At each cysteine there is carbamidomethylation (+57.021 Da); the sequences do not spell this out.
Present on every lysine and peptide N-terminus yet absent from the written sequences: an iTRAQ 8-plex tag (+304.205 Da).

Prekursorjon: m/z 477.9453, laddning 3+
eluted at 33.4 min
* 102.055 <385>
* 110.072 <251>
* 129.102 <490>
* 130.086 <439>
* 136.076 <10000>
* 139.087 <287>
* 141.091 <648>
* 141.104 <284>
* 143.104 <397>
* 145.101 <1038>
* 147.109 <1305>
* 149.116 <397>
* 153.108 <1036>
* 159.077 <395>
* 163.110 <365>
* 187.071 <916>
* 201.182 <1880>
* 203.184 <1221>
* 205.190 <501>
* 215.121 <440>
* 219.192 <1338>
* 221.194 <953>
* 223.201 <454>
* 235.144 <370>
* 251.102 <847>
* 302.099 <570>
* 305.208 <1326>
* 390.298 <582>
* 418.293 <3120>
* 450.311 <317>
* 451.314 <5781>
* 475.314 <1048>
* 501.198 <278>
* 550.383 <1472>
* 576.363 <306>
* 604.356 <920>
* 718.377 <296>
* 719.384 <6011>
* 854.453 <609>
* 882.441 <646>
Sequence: IGEDYVK
Confidence: 99%
PTMs: only the fixed ones | Calculated monoisotopic mass: 1430.8231 Da | Precursor mass error: -6.3 ppm | Matched intensity: 67% | Cleavages seen: 6 of 6 | Precursor neutral mass: 1430.814 Da | Order not shown by the fragments: none
Assignments: 102.055: E immonium | 136.076: Y immonium | 159.077: int GE-CO | 187.071: int GE | 305.208: intact tag | 390.298: a1 | 418.293: b1 | 451.314: y1 | 475.314: b2 | 550.383: y2 | 576.363: a3 | 604.356: b3 | 719.384: b4 | 854.453: a5 | 882.441: b5

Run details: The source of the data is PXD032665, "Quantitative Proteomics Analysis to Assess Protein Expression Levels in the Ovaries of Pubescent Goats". Biological source: Capra hircus. Sample details: strain: Anhui white goat; material: ovary; itraq mix: prepubertal and pubertal ovaries. Enzymatic digestion was performed using trypsin. Tandem mass spectra were obtained on Q Exactive HF.